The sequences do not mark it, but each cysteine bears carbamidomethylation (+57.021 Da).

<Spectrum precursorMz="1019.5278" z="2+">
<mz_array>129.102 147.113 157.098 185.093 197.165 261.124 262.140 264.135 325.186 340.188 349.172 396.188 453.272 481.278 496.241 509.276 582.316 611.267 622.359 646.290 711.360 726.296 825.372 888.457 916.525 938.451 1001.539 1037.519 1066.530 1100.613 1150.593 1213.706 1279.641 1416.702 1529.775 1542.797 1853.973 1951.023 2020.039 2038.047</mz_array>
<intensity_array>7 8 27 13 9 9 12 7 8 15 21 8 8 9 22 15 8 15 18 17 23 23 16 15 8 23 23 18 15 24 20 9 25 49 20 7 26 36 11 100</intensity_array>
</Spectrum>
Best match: SPPNLLHEIVLVDDFSDK (prob. 60%) or SPPNILHEIVLVDDFSDK (prob. 35%)
The I/L forms fit the peaks equally well.
Observed mass: 2037.041 Da
Annotation, taking the likeliest candidate:
ion	m/z
y1	147.113
y2	262.140
y3	349.172
y4	496.241
y5	611.267
y6	726.296
y7	825.372
y8	938.451
y9	1037.519
y10	1150.593
y11	1279.641
y12	1416.702
y13	1529.775
y16	1853.973
y17	1951.023
b2	185.093
b4	396.188
b5	509.276
b6	622.359
b8	888.457
b9	1001.539
b10	1100.613
b11	1213.706
b14	1542.797
y1-H2O	129.102
b3-H2O	264.135
a2	157.098
a5	481.278
parent	2038.047
int PNL	325.186

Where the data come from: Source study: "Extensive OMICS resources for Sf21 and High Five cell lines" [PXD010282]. The study's record names Spodoptera frugiperda and Trichoplusia ni. Experimental condition: strain: High Five; material: cells; extract: tryptic peptides, high pH reversed-phase prefractionated; method: MaxQuant Andromeda peak list, HCD FTMS. Digest: trypsin. The software merged each recognised isotope cluster into one peak at charge 1.